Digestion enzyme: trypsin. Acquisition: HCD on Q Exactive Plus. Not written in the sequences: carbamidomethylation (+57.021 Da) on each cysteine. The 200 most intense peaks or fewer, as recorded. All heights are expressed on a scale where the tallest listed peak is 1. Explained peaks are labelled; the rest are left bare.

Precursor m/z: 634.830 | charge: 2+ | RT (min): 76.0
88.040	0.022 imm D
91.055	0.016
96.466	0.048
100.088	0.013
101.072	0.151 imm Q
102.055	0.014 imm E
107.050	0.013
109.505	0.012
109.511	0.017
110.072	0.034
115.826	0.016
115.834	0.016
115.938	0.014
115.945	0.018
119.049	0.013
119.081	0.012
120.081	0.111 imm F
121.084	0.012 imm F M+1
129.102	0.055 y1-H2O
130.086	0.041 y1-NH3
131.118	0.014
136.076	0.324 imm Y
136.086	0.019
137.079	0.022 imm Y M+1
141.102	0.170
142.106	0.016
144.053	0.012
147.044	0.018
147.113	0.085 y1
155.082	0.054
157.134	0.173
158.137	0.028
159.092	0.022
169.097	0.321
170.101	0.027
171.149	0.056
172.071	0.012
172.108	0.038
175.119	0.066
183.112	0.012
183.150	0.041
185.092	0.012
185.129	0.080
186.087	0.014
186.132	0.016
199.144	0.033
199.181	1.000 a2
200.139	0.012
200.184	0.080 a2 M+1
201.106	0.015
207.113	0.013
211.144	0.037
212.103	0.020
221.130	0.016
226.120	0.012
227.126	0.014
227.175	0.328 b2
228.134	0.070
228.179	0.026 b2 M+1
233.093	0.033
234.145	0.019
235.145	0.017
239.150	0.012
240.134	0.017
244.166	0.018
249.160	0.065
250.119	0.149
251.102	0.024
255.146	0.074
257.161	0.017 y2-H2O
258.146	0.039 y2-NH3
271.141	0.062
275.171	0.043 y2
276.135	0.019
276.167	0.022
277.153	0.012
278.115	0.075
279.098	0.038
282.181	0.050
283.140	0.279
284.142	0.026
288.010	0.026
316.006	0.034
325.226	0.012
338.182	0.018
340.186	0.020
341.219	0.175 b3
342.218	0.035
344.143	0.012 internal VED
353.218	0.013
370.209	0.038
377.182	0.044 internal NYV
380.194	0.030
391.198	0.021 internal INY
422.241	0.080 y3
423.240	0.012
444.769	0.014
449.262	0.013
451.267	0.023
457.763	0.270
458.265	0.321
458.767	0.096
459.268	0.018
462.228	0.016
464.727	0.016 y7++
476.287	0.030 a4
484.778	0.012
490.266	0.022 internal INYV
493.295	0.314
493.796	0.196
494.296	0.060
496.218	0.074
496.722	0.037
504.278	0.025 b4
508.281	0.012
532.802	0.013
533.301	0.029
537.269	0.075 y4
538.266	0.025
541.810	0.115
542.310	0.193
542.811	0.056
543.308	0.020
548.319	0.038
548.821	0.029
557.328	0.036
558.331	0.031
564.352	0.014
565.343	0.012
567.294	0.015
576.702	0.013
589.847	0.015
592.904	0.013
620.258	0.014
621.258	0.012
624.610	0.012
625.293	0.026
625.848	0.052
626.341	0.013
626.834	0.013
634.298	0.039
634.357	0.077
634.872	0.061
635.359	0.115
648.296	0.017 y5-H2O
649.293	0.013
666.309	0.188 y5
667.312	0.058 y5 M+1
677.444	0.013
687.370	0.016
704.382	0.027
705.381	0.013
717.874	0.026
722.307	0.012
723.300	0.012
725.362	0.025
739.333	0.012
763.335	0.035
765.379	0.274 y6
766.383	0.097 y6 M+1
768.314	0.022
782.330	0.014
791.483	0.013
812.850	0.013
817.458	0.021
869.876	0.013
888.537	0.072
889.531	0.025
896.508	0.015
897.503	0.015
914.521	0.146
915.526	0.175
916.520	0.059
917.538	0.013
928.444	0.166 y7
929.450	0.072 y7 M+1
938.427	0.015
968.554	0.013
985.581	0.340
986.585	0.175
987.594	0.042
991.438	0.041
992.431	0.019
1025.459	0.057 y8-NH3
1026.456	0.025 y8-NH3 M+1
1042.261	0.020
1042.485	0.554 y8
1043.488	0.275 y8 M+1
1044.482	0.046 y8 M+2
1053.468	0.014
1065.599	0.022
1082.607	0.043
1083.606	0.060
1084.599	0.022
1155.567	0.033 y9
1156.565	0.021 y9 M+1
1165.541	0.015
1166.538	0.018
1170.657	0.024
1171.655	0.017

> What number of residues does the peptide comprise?
A total of 10 residues.

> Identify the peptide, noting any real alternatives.
LINYVEDFQK, 0.99